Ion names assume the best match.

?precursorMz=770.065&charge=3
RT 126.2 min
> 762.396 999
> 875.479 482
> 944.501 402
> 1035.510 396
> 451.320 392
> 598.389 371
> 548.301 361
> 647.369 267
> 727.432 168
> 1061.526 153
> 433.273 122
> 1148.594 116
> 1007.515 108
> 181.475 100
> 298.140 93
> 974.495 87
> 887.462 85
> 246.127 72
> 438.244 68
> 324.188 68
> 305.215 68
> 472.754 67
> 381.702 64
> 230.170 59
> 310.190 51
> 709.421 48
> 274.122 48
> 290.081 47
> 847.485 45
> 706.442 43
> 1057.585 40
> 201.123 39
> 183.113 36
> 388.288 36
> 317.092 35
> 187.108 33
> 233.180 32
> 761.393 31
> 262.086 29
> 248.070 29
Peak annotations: 451.320: y1; 598.389: y2; 727.432: y3; 887.462: y4; 974.495: y5; 1061.526: y6; 433.273: b1; 548.301: b2; 647.369: b3; 762.396: b4; 875.479: b5; 1035.510: b6; 1148.594: b7; 709.421: y3-H2O; 847.485: a5; 1007.515: a6; 187.108: int. VS; 246.127: int. LC[Carbamidomethyl]-CO; 248.070: int. SC[Carbamidomethyl]; 262.086: int. C[Carbamidomethyl]E-CO; 274.122: int. LC[Carbamidomethyl]; 290.081: int. C[Carbamidomethyl]E; 305.215: cleaved tag
Match: [TMTpro]-QDVDLC[Carbamidomethyl]LVSSC[Carbamidomethyl]EFK[TMTpro] - 0.99
Mods: a TMTpro tag on the N-terminus, carbamidomethylation on C6, carbamidomethylation on C11 and a TMTpro tag on K14 | Elemental formula: C87[13C]14H164N20[15N]4O32S2 | Calculated mass: 2307.1736 Da | Intensity explained: 78% | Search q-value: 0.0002 | Taxon: Mus musculus | Measured neutral mass: 2307.173 Da

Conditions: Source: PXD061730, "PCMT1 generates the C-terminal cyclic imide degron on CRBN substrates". Species listed for the study: Homo sapiens and Mus musculus. Recorded for this sample: run type: fraction series; material: hippocampus; tmt channels: wild type and Crbn knockout mice (4 each); fraction: 4. The protease here was trypsin. Instrument: Orbitrap Eclipse; fragmentation: HCD.